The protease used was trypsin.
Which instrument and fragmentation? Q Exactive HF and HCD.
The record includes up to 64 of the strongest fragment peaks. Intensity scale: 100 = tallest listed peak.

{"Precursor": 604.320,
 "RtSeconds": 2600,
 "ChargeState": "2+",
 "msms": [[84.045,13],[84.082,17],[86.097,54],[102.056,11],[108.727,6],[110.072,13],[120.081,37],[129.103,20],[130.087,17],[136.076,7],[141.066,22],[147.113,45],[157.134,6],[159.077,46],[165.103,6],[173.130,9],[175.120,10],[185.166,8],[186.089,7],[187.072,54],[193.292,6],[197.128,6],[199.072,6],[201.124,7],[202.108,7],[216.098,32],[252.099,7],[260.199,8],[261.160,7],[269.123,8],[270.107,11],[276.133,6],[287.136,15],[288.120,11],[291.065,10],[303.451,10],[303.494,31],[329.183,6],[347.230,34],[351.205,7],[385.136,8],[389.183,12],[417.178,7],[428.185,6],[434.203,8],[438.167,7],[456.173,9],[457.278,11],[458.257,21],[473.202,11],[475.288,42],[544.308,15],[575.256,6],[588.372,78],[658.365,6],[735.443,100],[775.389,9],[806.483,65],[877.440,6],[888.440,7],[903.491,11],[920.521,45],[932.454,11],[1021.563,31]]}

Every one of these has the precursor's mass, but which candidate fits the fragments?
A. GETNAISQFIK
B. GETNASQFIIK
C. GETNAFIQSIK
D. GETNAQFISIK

Final answer: C, GETNAFIQSIK. The b and y ions that match come to 9 for A, 9 for B, 12 for C and 10 for D.

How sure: 0.99
Ion assignments:
84.045 → immonium E-H2O
84.082 → immonium K-NH3
86.097 → immonium L/I
102.056 → immonium E
120.081 → immonium F
129.103 → y1-H2O
130.087 → y1-NH3
147.113 → y1
159.077 → a2
173.130 → int(SI-CO)
186.089 → int(NA)
187.072 → b2
201.124 → int(SI)
216.098 → int(TN)
260.199 → y2
261.160 → int(FI)
269.123 → int(TNA-H2O)
270.107 → b3-H2O
287.136 → int(TNA)
288.120 → b3
329.183 → int(IQS)
347.230 → y3
385.136 → b4-NH3
434.203 → int(TNAF)
456.173 → b5-NH3
457.278 → y4-H2O
473.202 → b5
475.288 → y4
588.372 → y5
735.443 → y6
806.483 → y7
903.491 → y8-NH3
920.521 → y8
1021.563 → y9